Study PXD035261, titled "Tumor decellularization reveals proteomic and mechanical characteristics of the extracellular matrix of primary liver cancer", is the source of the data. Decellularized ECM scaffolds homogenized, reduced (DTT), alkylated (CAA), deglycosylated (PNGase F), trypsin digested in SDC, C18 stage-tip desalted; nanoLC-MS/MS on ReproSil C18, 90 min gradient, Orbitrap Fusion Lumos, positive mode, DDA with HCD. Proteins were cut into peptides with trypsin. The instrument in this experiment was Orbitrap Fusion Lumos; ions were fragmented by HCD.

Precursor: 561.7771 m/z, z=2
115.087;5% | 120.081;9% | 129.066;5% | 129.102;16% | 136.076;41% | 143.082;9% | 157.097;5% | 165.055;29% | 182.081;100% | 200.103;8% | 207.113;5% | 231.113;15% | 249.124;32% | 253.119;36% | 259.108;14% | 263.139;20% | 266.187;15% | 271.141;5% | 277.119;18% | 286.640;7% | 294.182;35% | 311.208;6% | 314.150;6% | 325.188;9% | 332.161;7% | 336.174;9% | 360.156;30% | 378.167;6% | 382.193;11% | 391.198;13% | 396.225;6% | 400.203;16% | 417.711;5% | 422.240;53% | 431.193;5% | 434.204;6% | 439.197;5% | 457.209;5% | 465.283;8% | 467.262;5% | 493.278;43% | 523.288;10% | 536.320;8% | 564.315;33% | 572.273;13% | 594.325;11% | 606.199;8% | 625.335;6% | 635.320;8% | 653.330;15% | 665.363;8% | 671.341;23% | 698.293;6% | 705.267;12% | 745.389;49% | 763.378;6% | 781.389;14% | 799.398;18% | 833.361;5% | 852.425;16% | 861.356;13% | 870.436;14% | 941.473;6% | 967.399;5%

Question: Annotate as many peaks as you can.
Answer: 115.09 [int AA-CO], 120.08 [F immonium], 136.08 [Y immonium], 143.08 [int AA], 182.08 [y1], 200.10 [int QA], 249.12 [a2], 253.12 [y2], 259.11 [b2-H2O], 271.14 [int QAA], 277.12 [b2], 294.18 [int PPV], 325.19 [int PVQ], 360.16 [b3-H2O], 378.17 [b3], 396.23 [int PVQA], 422.24 [int PPVQ], 434.20 [y4-H2O], 457.21 [b4-H2O], 467.26 [int PVQAA], 493.28 [int PPVQA], 564.32 [int PPVQAA], 572.27 [b5], 653.33 [b6-H2O], 671.34 [b6], 745.39 [y7], 781.39 [b7-H2O], 799.40 [b7], 852.43 [b8-H2O], 870.44 [b8], 941.47 [b9]

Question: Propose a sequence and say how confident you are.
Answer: EFTPPVQAAY
Confidence: 0.99

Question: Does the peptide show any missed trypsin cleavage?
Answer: None present.

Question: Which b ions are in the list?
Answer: b2, b3, b5, b6, b7, b8 and b9.

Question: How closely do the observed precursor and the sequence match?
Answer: The m/z should be 561.7769 in theory, so the error is +0.3 ppm.

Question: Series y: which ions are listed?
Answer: y1, y2 and y7.